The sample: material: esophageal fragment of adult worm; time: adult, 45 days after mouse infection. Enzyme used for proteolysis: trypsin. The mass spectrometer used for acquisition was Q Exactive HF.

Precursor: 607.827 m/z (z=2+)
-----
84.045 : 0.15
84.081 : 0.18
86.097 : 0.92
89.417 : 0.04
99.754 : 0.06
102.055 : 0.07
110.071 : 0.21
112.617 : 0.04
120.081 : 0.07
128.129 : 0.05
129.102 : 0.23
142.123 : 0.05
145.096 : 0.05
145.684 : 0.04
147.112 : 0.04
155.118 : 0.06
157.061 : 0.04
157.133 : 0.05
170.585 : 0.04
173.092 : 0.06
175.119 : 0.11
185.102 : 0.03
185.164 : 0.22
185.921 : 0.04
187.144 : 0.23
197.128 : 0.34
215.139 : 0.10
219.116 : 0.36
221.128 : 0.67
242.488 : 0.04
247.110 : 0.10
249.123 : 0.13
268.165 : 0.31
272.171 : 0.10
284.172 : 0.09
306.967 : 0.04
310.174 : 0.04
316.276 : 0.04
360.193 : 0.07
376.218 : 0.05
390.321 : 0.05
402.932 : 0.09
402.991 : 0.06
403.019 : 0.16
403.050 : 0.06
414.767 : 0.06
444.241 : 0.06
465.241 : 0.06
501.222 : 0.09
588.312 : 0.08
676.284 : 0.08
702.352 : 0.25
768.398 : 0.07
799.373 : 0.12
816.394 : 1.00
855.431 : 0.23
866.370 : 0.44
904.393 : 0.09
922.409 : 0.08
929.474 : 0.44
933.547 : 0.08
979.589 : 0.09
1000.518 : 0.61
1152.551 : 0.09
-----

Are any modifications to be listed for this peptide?
None to report.

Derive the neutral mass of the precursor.
Taking the proton mass 1.00728 off the m/z and then multiplying by 2 gives 1213.639 Da.

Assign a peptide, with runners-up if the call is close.
1) ITALNNTNTPR [0.99]

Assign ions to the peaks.
86.097	immonium L/I
145.096	int TA-CO
173.092	int TA
175.119	y1
187.144	a2
197.128	b2-H2O
215.139	b2
268.165	b3-H2O
272.171	y2
465.241	y8(2+)
588.312	y5
702.352	y6
799.373	y7-NH3
816.394	y7
929.474	y8
1000.518	y9

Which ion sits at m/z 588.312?
m/z 588.312 is identified as y5, representing the last 5 residues (TNTPR), charge 1+.

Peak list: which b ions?
b2.